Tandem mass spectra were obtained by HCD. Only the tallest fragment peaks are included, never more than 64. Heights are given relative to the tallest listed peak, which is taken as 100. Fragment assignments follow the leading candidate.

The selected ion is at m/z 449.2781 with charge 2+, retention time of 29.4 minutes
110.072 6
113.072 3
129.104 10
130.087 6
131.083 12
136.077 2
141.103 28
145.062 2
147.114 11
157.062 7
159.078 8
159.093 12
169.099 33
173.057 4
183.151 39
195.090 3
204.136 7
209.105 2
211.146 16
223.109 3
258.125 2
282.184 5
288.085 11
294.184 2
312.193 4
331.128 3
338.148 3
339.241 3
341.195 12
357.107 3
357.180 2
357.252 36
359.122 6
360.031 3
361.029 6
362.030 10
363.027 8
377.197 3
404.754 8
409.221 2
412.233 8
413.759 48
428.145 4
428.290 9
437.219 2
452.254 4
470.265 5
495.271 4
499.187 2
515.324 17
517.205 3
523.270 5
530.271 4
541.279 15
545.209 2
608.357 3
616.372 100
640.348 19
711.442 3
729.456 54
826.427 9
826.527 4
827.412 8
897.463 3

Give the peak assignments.
ion	m/z
y1	147.114
y3	357.252
y4	428.290
y5	515.324
y6	616.372
y7	729.456
y8++	413.759
b2	169.099
b3	282.184
b5	470.265
y1-H2O	129.104
y1-NH3	130.087
y3-H2O	339.241
y7-H2O	711.442
y8-H2O++	404.754
b5-H2O	452.254
a2	141.103
SA-CO internal	131.083
SA internal	159.078
PI-CO internal	183.151
PI internal	211.146
PIT-H2O internal	294.184
PIT internal	312.193
TSAP internal	357.180

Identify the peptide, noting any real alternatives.
APITSAPLK (99%)

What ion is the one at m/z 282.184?
The annotation at m/z 282.184 is b3, which stands for the first 3 residues (API), charge 1+.